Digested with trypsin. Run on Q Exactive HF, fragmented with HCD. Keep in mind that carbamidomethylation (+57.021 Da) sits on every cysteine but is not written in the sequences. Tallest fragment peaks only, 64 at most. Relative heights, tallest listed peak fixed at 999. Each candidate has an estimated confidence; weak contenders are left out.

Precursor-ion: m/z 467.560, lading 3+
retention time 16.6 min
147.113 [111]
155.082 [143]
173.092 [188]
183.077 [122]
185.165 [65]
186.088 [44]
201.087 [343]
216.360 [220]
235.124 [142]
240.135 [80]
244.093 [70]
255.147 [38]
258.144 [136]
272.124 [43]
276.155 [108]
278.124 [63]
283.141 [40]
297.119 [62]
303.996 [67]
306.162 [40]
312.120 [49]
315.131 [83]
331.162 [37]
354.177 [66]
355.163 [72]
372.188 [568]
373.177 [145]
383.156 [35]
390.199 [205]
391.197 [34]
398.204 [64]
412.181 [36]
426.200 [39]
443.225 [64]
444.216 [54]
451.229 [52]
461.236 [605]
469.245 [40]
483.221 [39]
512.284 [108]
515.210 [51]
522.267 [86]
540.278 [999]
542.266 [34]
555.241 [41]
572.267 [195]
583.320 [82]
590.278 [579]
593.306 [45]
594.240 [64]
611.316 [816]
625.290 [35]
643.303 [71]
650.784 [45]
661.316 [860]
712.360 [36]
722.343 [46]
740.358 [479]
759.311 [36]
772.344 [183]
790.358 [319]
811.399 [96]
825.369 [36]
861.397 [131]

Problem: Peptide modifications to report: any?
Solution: Modifications to report: none.

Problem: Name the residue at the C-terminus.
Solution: Lysine, symbol K.

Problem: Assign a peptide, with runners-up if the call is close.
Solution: KGDAPAAEAEANEK (confidence 99%)

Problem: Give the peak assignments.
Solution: 147.113: y1 +K; 276.155: y2 +E; 390.199: y3 +N; 461.236: y4 +A; 590.278: y5 +E; 661.316: y6 +A; 331.162: y6(2+); 790.358: y7 +E; 861.397: y8 +A; 372.188: b4; 469.245: b5 +P; 235.124: b5(2+); 540.278: b6 +A; 611.316: b7 +A; 306.162: b7(2+); 740.358: b8 +E; 811.399: b9 +A; 258.144: y2-H2O; 443.225: y4-H2O; 572.267: y5-H2O; 643.303: y6-H2O; 772.344: y7-H2O; 283.141: b3-H2O; 354.177: b4-H2O; 355.163: b4-NH3; 451.229: b5-H2O; 522.267: b6-H2O; 593.306: b7-H2O; 722.343: b8-H2O; 512.284: a6; 583.320: a7; 712.360: a8; 173.092: int. AE-CO; 183.077: int. AE-H2O; 186.088: int. AN; 201.087: int. AE; 240.135: int. APA; 244.093: int. NE; 272.124: int. AAE; 297.119: int. EAN-H2O; 315.131: int. EAN

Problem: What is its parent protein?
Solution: Neuromodulin (GAP43, P06836), residues 56 to 69.

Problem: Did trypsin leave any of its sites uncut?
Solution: 1 altogether: after K1.

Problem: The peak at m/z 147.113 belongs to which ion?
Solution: It is y1 at m/z 147.113: the last residue (K), charge 1+.